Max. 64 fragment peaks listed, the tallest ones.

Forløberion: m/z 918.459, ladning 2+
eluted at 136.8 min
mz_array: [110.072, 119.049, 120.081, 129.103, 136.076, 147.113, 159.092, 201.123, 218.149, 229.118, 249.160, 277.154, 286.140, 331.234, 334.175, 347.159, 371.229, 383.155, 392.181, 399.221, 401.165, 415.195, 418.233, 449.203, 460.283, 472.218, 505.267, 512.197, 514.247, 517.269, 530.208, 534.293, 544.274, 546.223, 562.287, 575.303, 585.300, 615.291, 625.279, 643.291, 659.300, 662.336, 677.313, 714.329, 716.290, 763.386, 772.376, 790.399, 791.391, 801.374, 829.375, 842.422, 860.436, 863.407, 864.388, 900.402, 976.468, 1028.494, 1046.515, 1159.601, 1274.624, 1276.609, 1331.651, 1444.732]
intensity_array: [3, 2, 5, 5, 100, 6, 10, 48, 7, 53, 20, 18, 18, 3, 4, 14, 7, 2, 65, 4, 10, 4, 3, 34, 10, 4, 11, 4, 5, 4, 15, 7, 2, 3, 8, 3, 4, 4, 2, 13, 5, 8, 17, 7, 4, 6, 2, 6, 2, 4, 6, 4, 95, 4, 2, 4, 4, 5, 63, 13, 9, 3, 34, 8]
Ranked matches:
1. DIYLGDIWPTSDEIAK	0.99
Elemental formula: C84H126N18O28; Theoretical neutral mass: 1834.8989 Da; Intensity explained: 87%
Fragment ions: Imm-Y (136.076), y8 (860.436), b3 (392.181), y9 (1046.515), b2 (229.118), a2 (201.123), int YLGD (449.203), y12 (1331.651), int IY-CO (249.160), int LGD (286.140), int IY (277.154), b6 (677.313), int PTSDE (530.208), int PTSDEI (643.291), y10 (1159.601), b4 (505.267), int PTSD (401.165), Imm-W (159.092), y11 (1274.624), y6 (662.336), y13 (1444.732), b5 (562.287), a5 (534.293), y2 (218.149), y7 (763.386), y1 (147.113), b7 (790.399), y1-H2O (129.103), b6-H2O (659.300), int GDIW (472.218), int LGDI (399.221), b8 (976.468), int YLG (334.175), y8-H2O (842.422), int DIW (415.195), y5 (575.303), y3 (331.234), b5-H2O (544.274)

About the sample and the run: Proteins were proteolysed with trypsin. Instrument = Q Exactive HF; fragmentation = HCD.